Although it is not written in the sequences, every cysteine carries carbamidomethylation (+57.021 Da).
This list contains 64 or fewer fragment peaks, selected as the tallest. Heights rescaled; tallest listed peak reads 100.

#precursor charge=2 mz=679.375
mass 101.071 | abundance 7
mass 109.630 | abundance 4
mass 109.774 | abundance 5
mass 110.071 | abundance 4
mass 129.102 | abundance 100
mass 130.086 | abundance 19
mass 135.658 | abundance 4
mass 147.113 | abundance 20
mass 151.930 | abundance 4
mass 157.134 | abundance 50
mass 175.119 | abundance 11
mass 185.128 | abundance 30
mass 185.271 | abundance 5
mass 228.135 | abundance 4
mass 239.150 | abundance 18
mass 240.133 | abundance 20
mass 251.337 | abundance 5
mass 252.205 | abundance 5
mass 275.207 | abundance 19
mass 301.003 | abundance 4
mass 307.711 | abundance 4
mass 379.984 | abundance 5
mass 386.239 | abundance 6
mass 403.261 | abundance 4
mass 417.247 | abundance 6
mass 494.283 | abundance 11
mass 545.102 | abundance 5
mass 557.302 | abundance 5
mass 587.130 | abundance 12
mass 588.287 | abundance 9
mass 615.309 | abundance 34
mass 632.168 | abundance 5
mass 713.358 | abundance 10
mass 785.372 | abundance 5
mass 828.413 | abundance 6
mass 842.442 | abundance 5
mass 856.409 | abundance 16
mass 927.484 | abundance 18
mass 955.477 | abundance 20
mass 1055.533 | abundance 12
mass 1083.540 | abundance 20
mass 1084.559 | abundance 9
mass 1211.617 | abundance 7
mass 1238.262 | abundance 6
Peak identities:
* 101.071 = immonium Q
* 129.102 = y1-H2O
* 130.086 = y1-NH3
* 147.113 = y1
* 157.134 = a2
* 185.128 = b2
* 228.135 = int. VQ
* 275.207 = y2
* 386.239 = y3-NH3
* 403.261 = y3
* 494.283 = y8(2+)
* 785.372 = b7
* 828.413 = a8
* 856.409 = b8
* 927.484 = a9
* 955.477 = b9
* 1083.540 = b10
* 1084.559 = y9-H2O
* 1211.617 = b11
First choice: ALADEREAVQKK
Reliability: very high
Other candidates: none close
Mods: none
Elemental formula: C57H100N18O20
Calculated mass: 1356.7361 Da
Matched intensity: 64%
Neutral mass: 1356.735 Da
Stretches of unproven order: A1-L2, A3-D4, E5-E7

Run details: The analysed material came from Mus musculus. Protein cleavage by trypsin. The instrument was Q Exactive HF, and the fragmentation method was HCD.